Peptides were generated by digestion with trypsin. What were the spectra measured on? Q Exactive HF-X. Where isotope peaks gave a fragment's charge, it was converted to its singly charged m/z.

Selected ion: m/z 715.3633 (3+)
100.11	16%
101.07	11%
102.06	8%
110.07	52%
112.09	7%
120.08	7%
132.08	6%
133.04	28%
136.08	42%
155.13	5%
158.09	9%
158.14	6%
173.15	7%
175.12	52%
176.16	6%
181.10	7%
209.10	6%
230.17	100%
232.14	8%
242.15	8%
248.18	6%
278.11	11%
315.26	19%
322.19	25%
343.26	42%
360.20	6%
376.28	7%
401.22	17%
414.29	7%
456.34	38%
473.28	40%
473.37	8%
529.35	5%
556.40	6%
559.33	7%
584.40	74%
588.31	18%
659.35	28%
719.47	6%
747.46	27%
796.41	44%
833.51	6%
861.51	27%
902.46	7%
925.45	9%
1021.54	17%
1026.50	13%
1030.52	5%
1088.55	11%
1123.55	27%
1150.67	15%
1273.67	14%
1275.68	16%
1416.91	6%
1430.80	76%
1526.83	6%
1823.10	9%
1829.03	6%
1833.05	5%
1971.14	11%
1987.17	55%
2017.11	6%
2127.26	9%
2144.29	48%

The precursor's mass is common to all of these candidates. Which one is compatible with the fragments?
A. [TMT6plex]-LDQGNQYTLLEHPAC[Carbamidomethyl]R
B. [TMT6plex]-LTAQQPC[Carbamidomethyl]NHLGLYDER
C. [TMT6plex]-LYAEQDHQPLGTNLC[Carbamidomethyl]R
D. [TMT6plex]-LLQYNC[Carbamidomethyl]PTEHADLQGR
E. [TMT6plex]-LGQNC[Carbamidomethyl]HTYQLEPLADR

Option D, [TMT6plex]-LLQYNC[Carbamidomethyl]PTEHADLQGR.

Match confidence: 99%
Fragment assignments: 101.07 = imm(Q), 102.06 = imm(E), 110.07 = imm(H), 112.09 = imm(R-NH3), 133.04 = imm(C(cam)), 136.08 = imm(Y), 158.09 = y1-NH3, 175.12 = y1, 209.10 = internal-HA, 230.17 = whole tag, 232.14 = y2, 242.15 = internal-LQ, 278.11 = internal-YN, 315.26 = a1, 343.26 = b1, 360.20 = y3, 456.34 = b2, 473.28 = y4, 556.40 = a3, 584.40 = b3, 588.31 = y5, 659.35 = y6, 719.47 = a4, 747.46 = b4, 796.41 = y7, 833.51 = a5, 861.51 = b5, 925.45 = y8, 1021.54 = b6, 1026.50 = y9, 1123.55 = y10